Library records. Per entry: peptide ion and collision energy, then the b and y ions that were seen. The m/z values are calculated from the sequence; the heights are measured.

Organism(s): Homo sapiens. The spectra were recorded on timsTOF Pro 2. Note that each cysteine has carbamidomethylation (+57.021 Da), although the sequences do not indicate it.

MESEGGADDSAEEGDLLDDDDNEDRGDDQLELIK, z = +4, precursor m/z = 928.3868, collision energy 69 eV
261.09,79 <b2>;
348.12,44 <b3>;
373.28,71 <y3>;
477.16,92 <b4>;
662.24,80 <b7>;
743.47,67 <y6>;
772.88,64 <y13^2>;
777.27,44 <b8>;
830.39,63 <y14^2>;
887.91,100 <y15^2>;
892.30,20 <b9>;
945.42,79 <y16^2>;
979.33,28 <b10>;
1002.94,74 <y17^2>;
1030.54,53 <y9>;
1050.37,51 <b11>;
1059.48,20 <y18^2>;
1116.02,23 <y19^2>;
1173.53,79 <y20^2>;
1179.41,46 <b12>;
1202.04,48 <y21^2>;
1266.56,46 <y22^2>;
1331.09,65 <y23^2>;
1480.50,47 <b15>

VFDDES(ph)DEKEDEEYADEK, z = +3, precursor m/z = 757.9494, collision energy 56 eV
247.14,37 <b2>;
276.16,41 <y2>;
362.17,60 <b3>;
391.18,100 <y3>;
462.22,36 <y4>;
477.20,41 <b4>;
625.28,37 <y5>;
628.27,40 <y10^2>;
692.79,44 <y11^2>;
695.24,50 <b11^2>;
750.30,32 <y12^2>;
754.33,49 <y6>;
833.80,37 <y13^2>;
883.37,43 <y7>;
898.33,22 <y14^2>;
955.84,36 <y15^2>;
998.39,30 <y8>;
1013.35,53 <y16^2>;
1086.89,35 <y17^2>;
1127.44,13 <y9>;
1255.53,32 <y10>;
1384.58,13 <y11>;
1389.47,22 <b11>;
1666.60,12 <y13>

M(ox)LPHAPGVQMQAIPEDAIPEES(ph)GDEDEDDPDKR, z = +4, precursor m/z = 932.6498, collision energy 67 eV
175.12,8 <y1>;
261.13,13 <b2>;
303.21,100 <y2>;
358.18,13 <b3>;
360.68,27 <b7^2>;
410.21,19 <b8^2>;
418.24,37 <y3>;
474.24,55 <b9^2>;
495.24,25 <b4>;
515.29,81 <y4>;
539.76,32 <b10^2>;
559.73,20 <y9^2>;
566.28,33 <b5>;
603.79,38 <b11^2>;
630.32,33 <y5>;
639.31,44 <b12^2>;
663.33,8 <b6>;
695.85,14 <b13^2>;
720.35,13 <b7>;
745.35,28 <y6>;
819.42,43 <b8>;
874.39,18 <y7>;
901.93,16 <b17^2>;
906.83,19 <y15^2>;
947.48,39 <b9>;
989.42,6 <y8>;
998.89,13 <y17^2>;
1056.40,12 <y18^2>;
1078.52,14 <b10>;
1118.46,11 <y9>;
1169.45,17 <y20^2>;
1206.58,16 <b11>;
1219.54,2 <b22^2>;
1225.99,17 <y21^2>;
1261.51,12 <y22^2>;
1277.61,20 <b12>;
1290.51,7 <y11>;
1390.70,9 <b13>;
1457.51,11 <y12>;
1715.59,2 <y14>;
1812.64,11 <y15>;
1996.77,6 <y17>

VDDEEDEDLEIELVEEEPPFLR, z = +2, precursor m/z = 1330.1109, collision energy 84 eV
288.20,78 <y2>;
330.13,68 <b3>;
435.27,57 <y3>;
459.17,37 <b4>;
629.38,100 <y5>;
703.24,71 <b6>;
758.42,63 <y6>;
832.28,61 <b7>;
887.46,62 <y7>;
947.31,52 <b8>;
1016.50,34 <y8>;
1060.40,23 <b9>;
1115.57,64 <y9>;
1189.44,46 <b10>;
1228.66,26 <y10>;
1302.52,87 <b11>;
1357.70,10 <y11>;
1431.56,26 <b12>;
1470.78,12 <y12>;
1544.65,59 <b13>;
1599.83,40 <y13>;
1643.72,23 <b14>;
1712.91,22 <y14>;
1772.76,30 <b15>

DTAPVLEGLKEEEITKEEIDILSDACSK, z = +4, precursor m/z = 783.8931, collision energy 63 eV
217.08,30 <b2>;
234.14,35 <y2>;
385.17,21 <b4>;
390.68,32 <y7^2>;
394.18,24 <y3>;
465.21,18 <y4>;
484.24,30 <b5>;
580.24,18 <y5>;
667.27,100 <y6>;
754.37,19 <y13^2>;
780.36,73 <y7>;
804.89,21 <y14^2>;
813.42,7 <b15^2>;
893.44,47 <y8>;
990.48,26 <y17^2>;
1008.47,17 <y9>;
1119.05,18 <y19^2>;
1120.56,19 <b20^2>;
1121.55,14 <y10>;
1153.61,9 <b11>;
1204.10,35 <y21^2>;
1250.59,20 <y11>;
1268.62,20 <y22^2>;
1325.16,25 <y23^2>;
1374.70,16 <y24^2>;
1379.64,13 <y12>;
1411.70,11 <b13>;
1507.73,3 <y13>;
1608.78,22 <y14>

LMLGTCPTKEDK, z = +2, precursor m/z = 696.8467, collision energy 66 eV
245.13,45 <b2>;
262.14,95 <y2>;
391.18,59 <y3>;
519.28,75 <y4>;
620.33,67 <y5>;
717.38,62 <y6>;
877.41,95 <y7>;
978.46,68 <y8>;
1035.48,100 <y9>;
1131.55,53 <b10>;
1148.56,30 <y10>

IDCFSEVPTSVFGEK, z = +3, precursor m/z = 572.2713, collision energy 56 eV
229.12,29 <b2>;
276.16,31 <y2>;
333.18,100 <y3>;
389.15,48 <b3>;
480.25,19 <y4>;
536.22,20 <b4>;
579.31,21 <y5>;
590.30,14 <y11^2>;
623.25,12 <b5>;
666.35,52 <y6>;
752.29,12 <b6>;
767.39,30 <y7>;
801.36,13 <y14^2>;
864.45,37 <y8>;
1179.59,11 <y11>